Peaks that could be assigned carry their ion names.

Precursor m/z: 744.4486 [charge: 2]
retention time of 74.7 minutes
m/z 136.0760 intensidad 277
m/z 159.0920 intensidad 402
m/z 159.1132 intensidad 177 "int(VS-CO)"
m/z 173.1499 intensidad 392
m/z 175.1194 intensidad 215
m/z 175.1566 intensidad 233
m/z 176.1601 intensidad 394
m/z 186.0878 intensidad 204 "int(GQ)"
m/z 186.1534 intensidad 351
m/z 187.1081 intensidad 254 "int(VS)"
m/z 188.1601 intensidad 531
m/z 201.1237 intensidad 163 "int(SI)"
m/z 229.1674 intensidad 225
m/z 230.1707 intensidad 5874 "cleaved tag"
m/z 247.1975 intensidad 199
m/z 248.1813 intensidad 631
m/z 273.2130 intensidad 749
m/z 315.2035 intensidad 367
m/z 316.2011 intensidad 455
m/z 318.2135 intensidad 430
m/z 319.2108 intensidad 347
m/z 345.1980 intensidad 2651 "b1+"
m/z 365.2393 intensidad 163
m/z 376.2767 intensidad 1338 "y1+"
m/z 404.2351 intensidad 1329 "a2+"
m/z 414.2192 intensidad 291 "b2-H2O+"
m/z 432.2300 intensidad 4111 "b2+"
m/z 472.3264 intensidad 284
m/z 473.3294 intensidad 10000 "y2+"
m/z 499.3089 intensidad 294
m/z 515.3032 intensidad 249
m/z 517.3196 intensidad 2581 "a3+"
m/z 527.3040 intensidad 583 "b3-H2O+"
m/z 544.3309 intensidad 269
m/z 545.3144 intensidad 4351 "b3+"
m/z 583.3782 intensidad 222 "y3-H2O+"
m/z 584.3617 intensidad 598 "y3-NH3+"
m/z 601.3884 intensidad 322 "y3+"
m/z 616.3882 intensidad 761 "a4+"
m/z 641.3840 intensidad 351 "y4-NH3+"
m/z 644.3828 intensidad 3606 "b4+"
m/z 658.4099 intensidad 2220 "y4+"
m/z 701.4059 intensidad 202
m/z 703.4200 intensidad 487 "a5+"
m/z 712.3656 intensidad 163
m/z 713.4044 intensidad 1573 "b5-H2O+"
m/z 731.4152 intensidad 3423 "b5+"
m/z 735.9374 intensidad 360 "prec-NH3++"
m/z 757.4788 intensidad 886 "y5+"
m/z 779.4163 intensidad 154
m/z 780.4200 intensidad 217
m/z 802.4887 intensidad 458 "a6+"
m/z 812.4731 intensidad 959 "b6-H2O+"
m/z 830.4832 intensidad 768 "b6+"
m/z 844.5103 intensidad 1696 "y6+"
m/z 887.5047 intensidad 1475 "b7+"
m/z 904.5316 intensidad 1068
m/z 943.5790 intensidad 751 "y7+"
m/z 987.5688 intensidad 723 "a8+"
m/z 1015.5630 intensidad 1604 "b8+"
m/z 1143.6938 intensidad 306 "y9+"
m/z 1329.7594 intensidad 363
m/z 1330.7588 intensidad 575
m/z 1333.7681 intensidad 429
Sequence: [TMT6plex]-DSIVSVGQPK[TMT6plex] (99%)
Modified residues: a TMT 6/10/11-plex tag on the N-terminus and a TMT 6/10/11-plex tag on K10; Calculated mass: 1486.8761 Da; Precursor mass error: +4.4 ppm; Matched intensity: 84%; Cleavages seen: 9 of 9; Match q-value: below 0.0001; Protein match: Synaptic vesicle glycoprotein 2C (Sv2c, Q69ZS6); Taxon: Mus musculus; Precursor neutral mass: 1486.883 Da; Residues whose order the peaks leave open: none

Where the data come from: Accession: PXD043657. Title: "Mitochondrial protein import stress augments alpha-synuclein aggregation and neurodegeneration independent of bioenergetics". Sample from Mus musculus. Sample conditions: material: spinal cord, Triton X-100 insoluble fraction; extract: 0.5% Triton X-100 insoluble fraction. Protein digestion was performed with trypsin. The instrument was Orbitrap Fusion Lumos.